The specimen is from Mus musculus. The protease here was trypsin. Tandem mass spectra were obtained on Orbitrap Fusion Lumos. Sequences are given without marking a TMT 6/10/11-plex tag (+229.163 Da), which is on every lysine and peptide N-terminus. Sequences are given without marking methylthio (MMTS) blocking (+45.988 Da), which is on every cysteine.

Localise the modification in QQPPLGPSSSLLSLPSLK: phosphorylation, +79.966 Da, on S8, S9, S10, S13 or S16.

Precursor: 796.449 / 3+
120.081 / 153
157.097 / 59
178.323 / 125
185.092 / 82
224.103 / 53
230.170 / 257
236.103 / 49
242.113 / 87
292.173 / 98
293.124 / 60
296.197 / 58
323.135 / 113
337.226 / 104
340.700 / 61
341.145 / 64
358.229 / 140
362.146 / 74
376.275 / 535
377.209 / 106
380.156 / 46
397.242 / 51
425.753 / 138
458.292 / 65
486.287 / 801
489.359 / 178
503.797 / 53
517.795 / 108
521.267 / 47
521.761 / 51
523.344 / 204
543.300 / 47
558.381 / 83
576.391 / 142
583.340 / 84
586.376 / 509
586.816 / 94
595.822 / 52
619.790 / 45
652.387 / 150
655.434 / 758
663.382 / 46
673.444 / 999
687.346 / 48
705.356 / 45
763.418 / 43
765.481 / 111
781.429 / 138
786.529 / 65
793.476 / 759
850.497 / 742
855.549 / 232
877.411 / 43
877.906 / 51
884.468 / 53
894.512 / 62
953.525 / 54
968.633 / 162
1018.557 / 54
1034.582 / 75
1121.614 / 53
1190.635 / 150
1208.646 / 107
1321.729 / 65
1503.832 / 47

The ions y6 at 953.525, b10 at 1208.646 and b11 at 1321.729 fit S13 and not S10. A modification at S13 accounts for y4²⁺ at 337.226, y3 at 576.391 and y4 at 673.444, whereas one at S16 does not. Compatible with y6 at 953.525, b10 at 1208.646 and b11 at 1321.729: S13. Not compatible: S9. The site is S13, and the peptide is written QQPPLGPSSSLLS(ph)LPSLK.

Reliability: almost certain
Interpreted peaks: y1 376.28, y2 489.36, y3 576.39, y4 673.44, y4²⁺ 337.23, y5 786.53, y6 953.53, b1 358.23, b2 486.29, b3 583.34, b5 793.48, b6 850.50, b8 1034.58, b9 1121.61, b10 1208.65, b11 1321.73, y3-H2O 558.38, y4-H2O 655.43, y6-H3PO4 855.55, y7-H3PO4 968.63, b10-H2O 1190.64, b13-H3PO4 1503.83, a2 458.29, a5 765.48, internal PS-CO 157.10, internal PS 185.09, internal GPS-H2O 224.10, internal GPS 242.11, intact tag 230.17